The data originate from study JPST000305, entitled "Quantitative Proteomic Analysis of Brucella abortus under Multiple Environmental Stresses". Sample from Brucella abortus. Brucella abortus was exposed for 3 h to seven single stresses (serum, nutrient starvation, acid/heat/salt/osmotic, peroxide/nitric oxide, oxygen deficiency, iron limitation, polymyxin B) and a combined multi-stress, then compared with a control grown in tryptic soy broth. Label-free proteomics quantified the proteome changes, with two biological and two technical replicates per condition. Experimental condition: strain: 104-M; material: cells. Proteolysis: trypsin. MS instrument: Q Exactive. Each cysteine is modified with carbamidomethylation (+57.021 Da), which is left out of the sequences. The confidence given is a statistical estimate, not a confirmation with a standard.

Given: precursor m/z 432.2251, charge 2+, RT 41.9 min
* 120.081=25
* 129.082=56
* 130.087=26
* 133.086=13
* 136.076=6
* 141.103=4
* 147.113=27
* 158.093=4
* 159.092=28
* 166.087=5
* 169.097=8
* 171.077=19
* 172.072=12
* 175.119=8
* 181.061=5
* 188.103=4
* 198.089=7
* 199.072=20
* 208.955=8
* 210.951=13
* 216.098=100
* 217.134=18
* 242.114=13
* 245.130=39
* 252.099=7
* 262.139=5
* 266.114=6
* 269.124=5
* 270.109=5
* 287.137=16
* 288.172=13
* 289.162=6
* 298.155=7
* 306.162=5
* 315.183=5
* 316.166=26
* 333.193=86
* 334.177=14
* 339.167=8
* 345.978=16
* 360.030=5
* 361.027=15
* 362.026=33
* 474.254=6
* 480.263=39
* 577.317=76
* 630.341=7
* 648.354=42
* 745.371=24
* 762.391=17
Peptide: TNAPFWK
Estimated confidence: high, 99%
Could also be: none
Molecular formula: C42H58N10O10
Explained intensity: 68%
What each peak is:
- b2, 216.098
- y2, 333.193
- y4, 577.317
- y5, 648.354
- y3, 480.263
- internal-PF, 245.130
- imm(W), 159.092
- y1, 147.113
- y1-NH3, 130.087
- y2-NH3, 316.166
- imm(F), 120.081
- y6-NH3, 745.371
- b2-NH3, 199.072
- internal-PF-CO, 217.134
- y6, 762.391
- b3, 287.137
- internal-AP, 169.097
- b2-H2O, 198.089
- y4++, 289.162
- b3-NH3, 270.109
- y2-H2O, 315.183
- b3-H2O, 269.124
- a2, 188.103
- internal-AP-CO, 141.103